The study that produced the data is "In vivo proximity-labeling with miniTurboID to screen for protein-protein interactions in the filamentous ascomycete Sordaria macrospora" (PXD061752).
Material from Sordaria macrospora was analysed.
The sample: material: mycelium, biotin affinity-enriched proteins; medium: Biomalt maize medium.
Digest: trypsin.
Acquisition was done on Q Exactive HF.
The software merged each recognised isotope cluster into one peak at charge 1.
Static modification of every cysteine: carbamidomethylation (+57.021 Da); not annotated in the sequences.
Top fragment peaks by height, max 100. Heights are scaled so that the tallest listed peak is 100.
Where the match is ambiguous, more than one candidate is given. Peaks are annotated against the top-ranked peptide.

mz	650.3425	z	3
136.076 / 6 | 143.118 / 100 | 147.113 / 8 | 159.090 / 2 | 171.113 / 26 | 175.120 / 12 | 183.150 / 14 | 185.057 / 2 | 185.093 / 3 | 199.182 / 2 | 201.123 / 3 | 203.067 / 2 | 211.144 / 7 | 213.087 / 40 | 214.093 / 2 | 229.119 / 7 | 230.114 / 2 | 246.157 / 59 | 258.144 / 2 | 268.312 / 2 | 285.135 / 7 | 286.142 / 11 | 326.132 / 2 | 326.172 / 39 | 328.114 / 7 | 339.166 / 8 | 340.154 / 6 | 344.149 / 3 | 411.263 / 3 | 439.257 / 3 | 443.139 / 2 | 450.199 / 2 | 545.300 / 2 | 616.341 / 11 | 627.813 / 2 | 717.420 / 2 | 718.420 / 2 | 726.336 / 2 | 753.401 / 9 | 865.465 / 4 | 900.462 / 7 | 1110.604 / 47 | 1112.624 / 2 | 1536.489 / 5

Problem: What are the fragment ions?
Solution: a2+ at 143.118, y2+ at 246.157, y10+ at 1110.604, internal-DP at 213.087, internal-PDL at 326.172, b2+ at 171.113, internal-LP-CO at 183.150, y1+ at 175.120, b3+ at 286.142, y6+ at 616.341, y7+ at 753.401, internal-DDP at 328.114, internal-LD at 229.119, y8+ at 900.462, internal-LP at 211.144, internal-FH at 285.135, internal-PDLL at 439.257, internal-LD-CO at 201.123, internal-DP-CO at 185.093, internal-LDD at 344.149, a3+ at 258.144, y5+ at 545.300, internal-DP isotope at 214.093, internal-DDPD at 443.139, b7+ at 726.336

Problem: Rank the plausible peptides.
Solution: GLDDPDLLPIFHALADAR
Posterior probability: 99%

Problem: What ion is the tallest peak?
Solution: The peak at m/z 143.118 is assigned to a2+, which represents the first 2 residues (GL), charge 1+, minus CO.

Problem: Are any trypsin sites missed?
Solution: The peptide contains none.